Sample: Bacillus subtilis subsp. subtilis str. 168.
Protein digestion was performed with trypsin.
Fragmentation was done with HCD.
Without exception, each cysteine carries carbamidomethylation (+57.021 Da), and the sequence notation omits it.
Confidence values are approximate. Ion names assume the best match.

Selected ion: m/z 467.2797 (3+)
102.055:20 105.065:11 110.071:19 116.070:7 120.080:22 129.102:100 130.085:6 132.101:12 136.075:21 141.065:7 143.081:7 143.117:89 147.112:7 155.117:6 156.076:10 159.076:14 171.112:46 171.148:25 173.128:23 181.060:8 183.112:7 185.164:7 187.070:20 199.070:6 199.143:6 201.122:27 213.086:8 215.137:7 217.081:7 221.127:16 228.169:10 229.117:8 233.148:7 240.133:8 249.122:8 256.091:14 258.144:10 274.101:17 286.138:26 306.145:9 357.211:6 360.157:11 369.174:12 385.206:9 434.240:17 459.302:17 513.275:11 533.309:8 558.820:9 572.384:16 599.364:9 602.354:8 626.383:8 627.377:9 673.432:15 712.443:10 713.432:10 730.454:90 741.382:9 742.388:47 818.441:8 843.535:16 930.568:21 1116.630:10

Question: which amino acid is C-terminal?
Lysine, written K.

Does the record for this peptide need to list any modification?
No reportable modification.

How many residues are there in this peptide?
It contains 14 residues.

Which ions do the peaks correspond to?
y1-H2O 129.102
y7 730.454
a2 143.117
b2 171.112
y9 930.568
immonium E 102.055
int GES 274.101
y4 459.302
y8 843.535
y5 572.384
y6 673.432
int GES-H2O 256.091
y11 1116.630
y7-H2O 712.443
y7-NH3 713.432
int SIG 258.144
y11++ 558.820
int SIG-H2O 240.133
y1 147.112
y1-NH3 130.085

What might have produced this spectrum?
  AVIGESIGTIVRGK 99%

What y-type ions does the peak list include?
y1, y4, y5, y6, y7, y8, y9 and y11.

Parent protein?
Uridylate kinase (pyrH, O31749), residues 227 to 240.